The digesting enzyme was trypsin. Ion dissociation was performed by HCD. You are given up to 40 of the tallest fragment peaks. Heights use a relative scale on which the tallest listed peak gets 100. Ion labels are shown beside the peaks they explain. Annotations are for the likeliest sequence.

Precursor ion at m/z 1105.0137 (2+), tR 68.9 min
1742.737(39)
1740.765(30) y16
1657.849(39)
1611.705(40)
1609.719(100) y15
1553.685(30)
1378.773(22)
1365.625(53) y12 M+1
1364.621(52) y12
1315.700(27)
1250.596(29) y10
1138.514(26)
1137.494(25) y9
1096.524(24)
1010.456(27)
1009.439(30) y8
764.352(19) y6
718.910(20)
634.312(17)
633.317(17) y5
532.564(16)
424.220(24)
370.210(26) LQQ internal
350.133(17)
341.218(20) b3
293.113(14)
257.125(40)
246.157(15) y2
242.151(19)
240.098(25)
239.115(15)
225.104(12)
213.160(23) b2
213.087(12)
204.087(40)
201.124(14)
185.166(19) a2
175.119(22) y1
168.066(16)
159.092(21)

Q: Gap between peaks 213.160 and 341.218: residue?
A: Taking the difference yields 128.058, in agreement with glutamine (Q), residue mass 128.059.

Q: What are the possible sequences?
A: VLQQMGGMGGLQNMMQQMAR, probability 99%

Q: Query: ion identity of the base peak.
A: For m/z 1609.719, the assignment is y15: the last 15 residues (GGMGGLQNMMQQMAR), charge 1+.

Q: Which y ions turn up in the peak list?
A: y1, y2, y5, y6, y8, y9, y10, y12, y15 and y16.

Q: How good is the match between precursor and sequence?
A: The calculated m/z equals 1105.0120; accordingly, the error equals +1.5 ppm.

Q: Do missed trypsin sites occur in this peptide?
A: None were missed.